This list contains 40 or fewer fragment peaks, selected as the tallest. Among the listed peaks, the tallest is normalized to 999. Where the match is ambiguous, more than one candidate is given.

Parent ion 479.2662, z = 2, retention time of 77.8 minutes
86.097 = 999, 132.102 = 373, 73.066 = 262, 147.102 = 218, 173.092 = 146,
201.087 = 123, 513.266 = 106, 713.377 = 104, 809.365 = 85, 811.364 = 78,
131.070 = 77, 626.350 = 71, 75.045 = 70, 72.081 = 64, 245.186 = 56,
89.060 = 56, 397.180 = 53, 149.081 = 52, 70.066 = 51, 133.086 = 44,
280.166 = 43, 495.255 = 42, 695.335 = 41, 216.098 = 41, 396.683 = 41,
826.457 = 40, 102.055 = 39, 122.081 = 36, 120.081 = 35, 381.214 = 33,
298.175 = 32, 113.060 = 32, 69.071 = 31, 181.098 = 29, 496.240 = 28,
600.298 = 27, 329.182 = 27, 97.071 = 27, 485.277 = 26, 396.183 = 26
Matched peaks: [(132.102, "y1 +L"), (245.186, "y2 +I"), (201.087, "b2 +AE"), (695.335, "b7-H2O"), (173.092, "a2"), (216.098, "TN internal"), (280.166, "PTV-H2O internal"), (298.175, "PTV internal"), (329.182, "TNI internal"), (513.266, "PTVTN internal"), (626.350, "PTVTNI internal"), (70.066, "imm P"), (72.081, "imm V"), (86.097, "imm L/I"), (102.055, "imm E")]
Possible sequences:
#1 AEPTVTNIL, probability 90%
Mods: none
Precursor mass error: -0.0 ppm
Explained intensity: 59%
Cleavages seen: 3 of 8
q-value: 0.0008
From protein: Mediator of RNA polymerase II transcription subunit 24 (MED24, O75448)
Residues: 413-421
Neutral mass: 956.518 Da
Stretches of unproven order: A1-E2, P3-N7

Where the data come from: Biological source: Homo sapiens. The study asks how the aminopeptidase ERAP2 shapes the peptide repertoire presented by HLA-B*40:02, an MHC class I allele linked to ankylosing spondylitis. HLA-B*40:02-bound peptides from wild-type and CRISPR ERAP2-knockout C1R-B*40:02 transfectant cells were compared by label-free quantitative LC-MS/MS, with three independent preparations per cell line. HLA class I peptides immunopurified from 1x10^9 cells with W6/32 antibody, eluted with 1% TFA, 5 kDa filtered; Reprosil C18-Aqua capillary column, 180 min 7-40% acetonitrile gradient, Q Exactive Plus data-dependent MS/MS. Recorded for this sample: strain: HMy2.C1R transfected with HLA-B*40:02; material: B lymphoblastoid cells; extract: HLA class I-bound peptides (W6/32 immunoaffinity, acid elution). Sample preparation did not include digestion with a protease. Peptides were fragmented with HCD.